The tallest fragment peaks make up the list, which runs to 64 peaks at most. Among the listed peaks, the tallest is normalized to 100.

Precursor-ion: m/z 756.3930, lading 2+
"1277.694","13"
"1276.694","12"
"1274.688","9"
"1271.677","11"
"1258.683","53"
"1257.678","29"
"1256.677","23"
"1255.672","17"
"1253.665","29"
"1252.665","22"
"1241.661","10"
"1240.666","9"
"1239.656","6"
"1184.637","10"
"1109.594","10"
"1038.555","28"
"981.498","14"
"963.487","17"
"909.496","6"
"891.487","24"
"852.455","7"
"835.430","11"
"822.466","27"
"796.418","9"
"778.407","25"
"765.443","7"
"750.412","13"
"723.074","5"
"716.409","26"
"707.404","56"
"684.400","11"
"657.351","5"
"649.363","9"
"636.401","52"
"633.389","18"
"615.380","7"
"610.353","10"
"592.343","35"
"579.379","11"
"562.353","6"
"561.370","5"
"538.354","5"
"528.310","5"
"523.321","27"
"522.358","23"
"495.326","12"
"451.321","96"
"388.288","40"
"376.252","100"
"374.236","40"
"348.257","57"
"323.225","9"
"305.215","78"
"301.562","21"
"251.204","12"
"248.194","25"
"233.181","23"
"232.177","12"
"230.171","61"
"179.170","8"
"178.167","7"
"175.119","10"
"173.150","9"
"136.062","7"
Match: [+304.2071]-AFS[+79.9663]GEGQK[+304.2071]
ID confidence: 99%
Mods: a TMTpro tag on the N-terminus, phosphorylation on S3 and a TMTpro tag on K8; Monoisotopic mass: 1510.7678 Da; Error: +2.4 ppm; Bonds covered: 7 of 7; Source protein: UBX domain-containing protein 2B (Ubxn2b, Q0KL01); Residues: 214-221; Organism: Mus musculus; Observed mass: 1510.771 Da
Explained peaks:
451.321: y1
579.379: y2
636.401: y3
765.443: y4
822.466: y5
376.252: b1
523.321: b2
561.370: y2-H2O
562.353: y2-NH3
891.487: y6-H3PO4
1038.555: y7-H3PO4
592.343: b3-H3PO4
649.363: b4-H3PO4
778.407: b5-H3PO4
835.430: b6-H3PO4
963.487: b7-H3PO4
348.257: a1
495.326: a2
707.404: p-H3PO4^2
305.215: whole tag

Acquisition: Sample species: Mus musculus. Recorded for this sample: material: brain. The protease here was trypsin. The mass spectrometer used was Q Exactive HF, with HCD as the fragmentation method.